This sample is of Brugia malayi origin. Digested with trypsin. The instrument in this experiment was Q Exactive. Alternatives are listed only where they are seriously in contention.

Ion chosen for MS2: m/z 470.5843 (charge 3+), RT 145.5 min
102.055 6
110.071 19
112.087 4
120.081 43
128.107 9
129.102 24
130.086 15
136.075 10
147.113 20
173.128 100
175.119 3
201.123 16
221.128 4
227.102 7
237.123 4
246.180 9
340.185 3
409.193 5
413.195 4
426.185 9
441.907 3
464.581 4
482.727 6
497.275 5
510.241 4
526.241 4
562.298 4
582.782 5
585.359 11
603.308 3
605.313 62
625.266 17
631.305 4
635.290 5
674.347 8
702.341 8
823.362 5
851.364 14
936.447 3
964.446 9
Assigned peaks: 147.11 = y1 | 246.18 = y2 | 585.36 = y5 | 497.28 = y8²⁺ | 605.31 = y10²⁺ | 201.12 = b2 | 413.20 = b7²⁺ | 526.24 = b9²⁺ | 582.78 = b10²⁺ | 129.10 = y1-H2O | 130.09 = y1-NH3 | 173.13 = a2 | 464.58 = precursor-H2O³⁺ | 227.10 = PE internal | 340.19 = PEI internal | 409.19 = HRD internal | 510.24 = SEHR internal | 102.06 = E immonium | 110.07 = H immonium | 112.09 = R-NH3 immonium
What it could be:
- SLSEHRDPEIVK: high, 99%
PTMs: none; Chemical formula: C60H100N18O21; Monoisotopic mass: 1408.7310 Da; Precursor error: +0.0 ppm; Bonds covered: 6 of 11; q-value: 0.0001; Source protein: Stress-induced-phosphoprotein 1 (bma-sti-1, A0A0J9Y4X1); Taxon: Brugia malayi; Residues the ladder does not order: S1-L2, S3-E4, H5-D7, P8-E9